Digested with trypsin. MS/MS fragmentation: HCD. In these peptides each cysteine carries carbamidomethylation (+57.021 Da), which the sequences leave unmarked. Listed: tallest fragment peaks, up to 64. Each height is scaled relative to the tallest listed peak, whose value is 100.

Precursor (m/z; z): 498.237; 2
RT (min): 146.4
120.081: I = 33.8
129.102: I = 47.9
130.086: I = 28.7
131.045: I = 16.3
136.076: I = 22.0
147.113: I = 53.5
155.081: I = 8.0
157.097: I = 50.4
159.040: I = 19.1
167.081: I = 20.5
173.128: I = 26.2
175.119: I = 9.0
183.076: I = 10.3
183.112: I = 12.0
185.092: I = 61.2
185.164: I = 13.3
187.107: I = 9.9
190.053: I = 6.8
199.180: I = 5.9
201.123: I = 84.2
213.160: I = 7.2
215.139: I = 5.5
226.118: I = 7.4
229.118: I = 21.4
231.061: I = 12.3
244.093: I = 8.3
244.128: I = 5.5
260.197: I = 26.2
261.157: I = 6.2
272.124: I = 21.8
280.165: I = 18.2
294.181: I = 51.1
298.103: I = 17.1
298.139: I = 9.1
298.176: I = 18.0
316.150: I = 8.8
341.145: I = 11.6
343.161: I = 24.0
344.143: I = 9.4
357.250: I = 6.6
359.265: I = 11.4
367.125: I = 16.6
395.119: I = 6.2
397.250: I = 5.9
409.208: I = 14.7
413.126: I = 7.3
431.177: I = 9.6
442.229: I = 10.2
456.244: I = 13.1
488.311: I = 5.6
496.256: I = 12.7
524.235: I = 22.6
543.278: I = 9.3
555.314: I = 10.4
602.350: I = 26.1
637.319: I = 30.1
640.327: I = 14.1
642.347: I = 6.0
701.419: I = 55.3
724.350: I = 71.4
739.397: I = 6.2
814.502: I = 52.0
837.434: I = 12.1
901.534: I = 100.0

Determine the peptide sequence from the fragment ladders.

Precursor m/z 498.237 at 2+ works out to 994.459 Da neutral mass.

y ladder as read from the C-terminus, with water plus a proton (19.018) as the base:
y1 147.113: +128.095 = K
y2 294.181: +147.068 = F
y3 409.208: +115.027 = D
y4 524.235: +115.027 = D
y5 637.319: +113.084 = L/I
y6 724.350: +87.031 = S
y7 837.434: +113.084 = L/I
Gap between the last y ion and the whole peptide (MH+): 158.03 = D with the terminal +43.01

b ions read from the N-terminal end; the starting point is a proton (1.007):
b1 159.040: +158.033 = D with the terminal +43.01
b2 272.124: +113.084 = L/I

Peptide matched to the spectrum: [Carbamyl]-DLSLDDFK, computed mass 994.461 Da. The masses do not tell L from I, so that choice is not read from the ladders.

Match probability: 90%
Peak identities: 120.081 -> imm. F, 129.102 -> y1-H2O, 130.086 -> y1-NH3, 131.045 -> a1, 147.113 -> y1, 159.040 -> b1, 244.128 -> a2, 272.124 -> b2, 294.181 -> y2, 298.139 -> internal SLD-H2O, 316.150 -> internal SLD, 341.145 -> b3-H2O, 344.143 -> internal LDD, 409.208 -> y3, 431.177 -> internal SLDD, 524.235 -> y4, 637.319 -> y5, 724.350 -> y6, 837.434 -> y7